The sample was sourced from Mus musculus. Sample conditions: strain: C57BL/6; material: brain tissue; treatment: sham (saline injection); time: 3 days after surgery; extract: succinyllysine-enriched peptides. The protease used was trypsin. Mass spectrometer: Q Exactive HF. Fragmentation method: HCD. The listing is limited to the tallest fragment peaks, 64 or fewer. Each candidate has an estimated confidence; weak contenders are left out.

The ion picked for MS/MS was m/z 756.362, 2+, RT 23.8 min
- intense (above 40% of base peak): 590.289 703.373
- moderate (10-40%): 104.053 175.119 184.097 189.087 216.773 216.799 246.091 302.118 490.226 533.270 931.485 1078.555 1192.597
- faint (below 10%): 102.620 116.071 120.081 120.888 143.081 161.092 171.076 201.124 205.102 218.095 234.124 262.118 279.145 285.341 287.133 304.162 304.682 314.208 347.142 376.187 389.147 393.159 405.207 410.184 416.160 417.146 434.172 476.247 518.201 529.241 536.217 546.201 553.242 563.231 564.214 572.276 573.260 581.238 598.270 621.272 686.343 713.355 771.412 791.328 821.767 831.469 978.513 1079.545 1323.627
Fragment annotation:
m/z 104.053: imm(M)
m/z 120.081: imm(F)
m/z 161.092: a(2)
m/z 171.076: b(2)-H2O
m/z 175.119: y(1)
m/z 189.087: b(2)
m/z 218.095: internal MN-CO
m/z 234.124: internal NF-CO
m/z 246.091: internal MN
m/z 262.118: internal NF
m/z 287.133: y(2)-NH3
m/z 302.118: b(3)-H2O
m/z 304.162: y(2)
m/z 376.187: internal FK(succ)
m/z 393.159: internal MNF
m/z 405.207: y(3)
m/z 416.160: b(4)-H2O
m/z 417.146: b(4)-NH3
m/z 434.172: b(4)
m/z 476.247: y(4)
m/z 533.270: y(5)
m/z 553.242: a(5)
m/z 563.231: b(5)-H2O
m/z 564.214: b(5)-NH3
m/z 572.276: y(6)-H2O
m/z 573.260: y(6)-NH3
m/z 581.238: b(5)
m/z 590.289: y(6)
m/z 621.272: internal MNFK(succ)
m/z 686.343: y(7)-NH3
m/z 703.373: y(7)
m/z 931.485: y(8)
m/z 1078.555: y(9)
m/z 1192.597: y(10)
m/z 1323.627: y(11)
Best candidate: STMNFK(succ)IGGATER, near certain
Modified residues: succinylation on K6
Formula: C63H102N18O23S
From protein: Fumarate hydratase, mitochondrial (Fh, P97807)
Residues: 72-84
Order taken from the database: S1-T2